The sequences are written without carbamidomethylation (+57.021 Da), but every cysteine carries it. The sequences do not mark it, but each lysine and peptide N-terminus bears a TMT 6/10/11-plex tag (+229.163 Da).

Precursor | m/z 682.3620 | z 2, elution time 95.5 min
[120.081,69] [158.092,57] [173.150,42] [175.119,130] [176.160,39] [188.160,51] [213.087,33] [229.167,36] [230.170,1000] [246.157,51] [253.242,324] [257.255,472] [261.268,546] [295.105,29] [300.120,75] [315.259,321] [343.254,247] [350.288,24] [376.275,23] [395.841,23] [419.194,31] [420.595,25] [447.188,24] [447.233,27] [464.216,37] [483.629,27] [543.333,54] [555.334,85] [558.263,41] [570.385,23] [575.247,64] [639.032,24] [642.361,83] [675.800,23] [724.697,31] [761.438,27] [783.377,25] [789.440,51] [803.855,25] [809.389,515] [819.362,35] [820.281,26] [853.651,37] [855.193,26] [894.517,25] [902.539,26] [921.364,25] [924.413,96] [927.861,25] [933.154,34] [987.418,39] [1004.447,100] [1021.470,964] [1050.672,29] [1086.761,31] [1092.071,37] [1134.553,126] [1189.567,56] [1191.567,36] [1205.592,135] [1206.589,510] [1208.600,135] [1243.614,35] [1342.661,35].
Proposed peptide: IPDSFQNSAR, 99%
Modifications: only the fixed ones
Molecular formula: C56[13C]4H95N16[15N]O19
Calculated mass: 1362.7095 Da
Protein match: Dimethylargininase (MGAL_10B057303, A0A8B6D255)
Position in protein: 20-29
Organism: Mytilus galloprovincialis
Precursor neutral mass: 1362.709 Da
Peak labels:
[120.081,69] [immonium F] [158.092,57] [y1-NH3] [173.150,42] [none] [175.119,130] [y1] [176.160,39] [none] [188.160,51] [none] [213.087,33] [none] [229.167,36] [none] [230.170,1000] [intact tag] [246.157,51] [y2] [253.242,324] [none] [257.255,472] [none] [261.268,546] [none] [295.105,29] [none] [300.120,75] [internal PDS] [315.259,321] [a1] [343.254,247] [b1] [350.288,24] [none] [376.275,23] [none] [395.841,23] [none] [419.194,31] [none] [420.595,25] [none] [447.188,24] [internal PDSF] [447.233,27] [y4] [464.216,37] [none] [483.629,27] [none] [543.333,54] [none] [555.334,85] [b3] [558.263,41] [y5-NH3] [570.385,23] [none] [575.247,64] [internal PDSFQ] [639.032,24] [none] [642.361,83] [b4] [675.800,23] [none] [724.697,31] [none] [761.438,27] [a5] [783.377,25] [none] [789.440,51] [b5] [803.855,25] [none] [809.389,515] [y7] [819.362,35] [none] [820.281,26] [none] [853.651,37] [none] [855.193,26] [none] [894.517,25] [none] [902.539,26] [none] [921.364,25] [none] [924.413,96] [y8] [927.861,25] [none] [933.154,34] [none] [987.418,39] [none] [1004.447,100] [y9-NH3] [1021.470,964] [y9] [1050.672,29] [none] [1086.761,31] [none] [1092.071,37] [none] [1134.553,126] [none] [1189.567,56] [none] [1191.567,36] [none] [1205.592,135] [none] [1206.589,510] [none] [1208.600,135] [none] [1243.614,35] [none] [1342.661,35] [none].

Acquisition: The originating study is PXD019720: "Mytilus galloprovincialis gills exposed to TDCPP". Taxonomy: Mytilus galloprovincialis. Sample conditions: run type: fraction series; material: gills; mixed conditions: control, solvent control (acetone) and TDCPP 10 µg/L at 7 and 28 days; extract: high pH reversed-phase peptide fraction; fraction: fraction 5. Digest: trypsin. Mass spectrometer used: LTQ Orbitrap Elite.